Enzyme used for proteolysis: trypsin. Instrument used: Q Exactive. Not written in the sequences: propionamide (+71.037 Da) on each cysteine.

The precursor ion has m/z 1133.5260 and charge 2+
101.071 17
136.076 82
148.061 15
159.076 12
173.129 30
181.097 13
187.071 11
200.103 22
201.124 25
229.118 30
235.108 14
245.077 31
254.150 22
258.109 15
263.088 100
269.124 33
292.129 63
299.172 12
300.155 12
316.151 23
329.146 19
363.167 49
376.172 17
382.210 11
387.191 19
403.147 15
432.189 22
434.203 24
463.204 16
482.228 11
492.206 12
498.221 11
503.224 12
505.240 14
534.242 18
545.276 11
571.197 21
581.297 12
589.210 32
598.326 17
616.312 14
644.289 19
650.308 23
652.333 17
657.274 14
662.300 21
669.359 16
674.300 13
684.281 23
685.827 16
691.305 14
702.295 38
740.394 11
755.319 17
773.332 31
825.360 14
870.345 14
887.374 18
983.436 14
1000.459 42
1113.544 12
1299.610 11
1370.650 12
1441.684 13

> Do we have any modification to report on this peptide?
Negative.

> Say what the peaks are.
148.061 -> y1 +E, 263.088 -> y2 +D, 376.172 -> y3 +I, 463.204 -> y4 +S, 534.242 -> y5 +A, 662.300 -> y6 +Q, 825.360 -> y7 +Y, 159.076 -> b2 +AS, 403.147 -> b4 +DE, 589.210 -> b6 +GE, 702.295 -> b7 +L, 773.332 -> b8 +A, 887.374 -> b9 +N, 1000.459 -> b10 +L, 1113.544 -> b11 +L, 1299.610 -> b13 +DA, 1370.650 -> b14 +A, 1441.684 -> b15 +A, 245.077 -> y2-H2O, 644.289 -> y6-H2O, 571.197 -> b6-H2O, 684.281 -> b7-H2O, 755.319 -> b8-H2O, 870.345 -> b9-NH3, 983.436 -> b10-NH3, 674.300 -> a7, 173.129 -> int(SI-CO), 187.071 -> int(EG), 200.103 -> int(QA), 201.124 -> int(SI), 229.118 -> int(LD), 235.108 -> int(AY), 258.109 -> int(DAA), 292.129 -> int(YQ), 299.172 -> int(LAN), 300.155 -> int(GEL), 316.151 -> int(SID), 329.146 -> int(DAAA), 363.167 -> int(AYQ), 387.191 -> int(ASID), 434.203 -> int(AAYQ), 101.071 -> Q immonium, 136.076 -> Y immonium

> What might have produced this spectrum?
ASDEGELANLLDAAAYQASIDE, firm, 99%

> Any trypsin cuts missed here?
Zero.

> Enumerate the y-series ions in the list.
y1, y2, y3, y4, y5, y6 and y7.